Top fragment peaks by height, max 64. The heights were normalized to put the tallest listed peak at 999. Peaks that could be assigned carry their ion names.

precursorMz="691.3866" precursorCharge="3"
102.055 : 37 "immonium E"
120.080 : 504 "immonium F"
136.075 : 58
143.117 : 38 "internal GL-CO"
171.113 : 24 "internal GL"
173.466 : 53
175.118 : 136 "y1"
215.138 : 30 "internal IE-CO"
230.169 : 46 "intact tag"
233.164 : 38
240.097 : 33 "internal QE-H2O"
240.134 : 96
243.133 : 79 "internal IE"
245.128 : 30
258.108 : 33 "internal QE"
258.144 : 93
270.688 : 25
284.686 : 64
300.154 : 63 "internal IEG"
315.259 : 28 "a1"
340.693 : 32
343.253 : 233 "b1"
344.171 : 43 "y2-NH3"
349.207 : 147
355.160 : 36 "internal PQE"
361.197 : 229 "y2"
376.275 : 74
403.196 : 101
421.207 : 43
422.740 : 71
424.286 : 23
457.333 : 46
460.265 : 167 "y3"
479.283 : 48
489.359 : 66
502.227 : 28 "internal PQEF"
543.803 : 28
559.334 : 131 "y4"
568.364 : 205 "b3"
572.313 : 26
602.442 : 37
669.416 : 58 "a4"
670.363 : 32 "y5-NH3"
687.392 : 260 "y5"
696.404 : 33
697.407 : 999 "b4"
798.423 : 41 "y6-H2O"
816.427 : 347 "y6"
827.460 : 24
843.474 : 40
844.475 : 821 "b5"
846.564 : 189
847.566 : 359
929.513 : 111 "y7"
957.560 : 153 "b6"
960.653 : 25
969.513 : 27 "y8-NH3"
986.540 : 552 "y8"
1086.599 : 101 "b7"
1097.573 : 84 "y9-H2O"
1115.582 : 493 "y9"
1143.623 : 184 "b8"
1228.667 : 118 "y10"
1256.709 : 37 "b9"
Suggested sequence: [TMT6plex]-LPQEFIEGLEQVVWR (prob. 90%)
Monoisotopic mass: 2071.1305 Da | Error: +3.6 ppm | Intensity explained: 78% | Protein match: Folylpolyglutamate synthase (CTHT_0073840, G0SHY7) | Location: 302-316 | Organism: Chaetomium thermophilum | Stretches of unproven order: P2-Q3

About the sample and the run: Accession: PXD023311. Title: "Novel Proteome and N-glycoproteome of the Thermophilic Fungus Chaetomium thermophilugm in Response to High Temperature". The sample was taken from Thermochaetoides thermophila. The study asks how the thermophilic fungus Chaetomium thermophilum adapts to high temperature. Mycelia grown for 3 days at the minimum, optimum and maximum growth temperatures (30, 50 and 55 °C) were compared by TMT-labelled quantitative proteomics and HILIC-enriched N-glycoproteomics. Sample conditions: strain: CGMCC 3.17990; material: mycelium; medium: CCM medium; time: 3 days growth; temperature: 30, 50 and 55 °C mixed in one TMT set; fraction: 11. Digest: trypsin. MS/MS on Q Exactive Plus, fragmentation by HCD.